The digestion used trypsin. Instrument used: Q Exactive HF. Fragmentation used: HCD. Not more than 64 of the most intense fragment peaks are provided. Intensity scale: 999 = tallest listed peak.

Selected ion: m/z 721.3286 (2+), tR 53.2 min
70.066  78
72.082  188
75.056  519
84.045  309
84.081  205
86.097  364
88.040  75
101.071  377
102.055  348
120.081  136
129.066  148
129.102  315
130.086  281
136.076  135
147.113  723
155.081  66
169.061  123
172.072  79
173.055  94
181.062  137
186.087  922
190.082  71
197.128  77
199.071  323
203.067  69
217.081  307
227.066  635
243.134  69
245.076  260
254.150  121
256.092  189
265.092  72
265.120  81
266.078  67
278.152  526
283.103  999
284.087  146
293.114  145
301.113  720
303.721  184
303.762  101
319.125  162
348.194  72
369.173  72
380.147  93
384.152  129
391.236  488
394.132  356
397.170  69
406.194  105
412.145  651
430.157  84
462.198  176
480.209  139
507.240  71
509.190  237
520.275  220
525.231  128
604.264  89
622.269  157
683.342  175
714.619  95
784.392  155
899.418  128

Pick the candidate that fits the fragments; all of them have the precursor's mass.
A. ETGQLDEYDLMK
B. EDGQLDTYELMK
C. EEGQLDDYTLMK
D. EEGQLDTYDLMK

Answer B: EDGQLDTYELMK. For the b and y ions, the match counts are 3 for A, 9 for B, 3 for C and 3 for D.

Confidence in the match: confident, 99%
Fragment assignments: 84.045 -> imm E-18 | 84.081 -> imm K-17 | 86.097 -> imm L/I | 88.040 -> imm D | 101.071 -> imm Q | 102.055 -> a1 | 129.102 -> y1-18 | 130.086 -> y1-17 | 136.076 -> imm Y | 147.113 -> y1 | 217.081 -> a2 | 227.066 -> b2-18 | 245.076 -> b2 | 278.152 -> y2 | 284.087 -> b3-18 | 301.113 -> internal DGQ | 380.147 -> internal DTY | 391.236 -> y3 | 406.194 -> internal YEL | 412.145 -> b4-18 | 430.157 -> b4 | 509.190 -> internal DTYE | 520.275 -> y4 | 525.231 -> b5-18 | 683.342 -> y5 | 784.392 -> y6 | 899.418 -> y7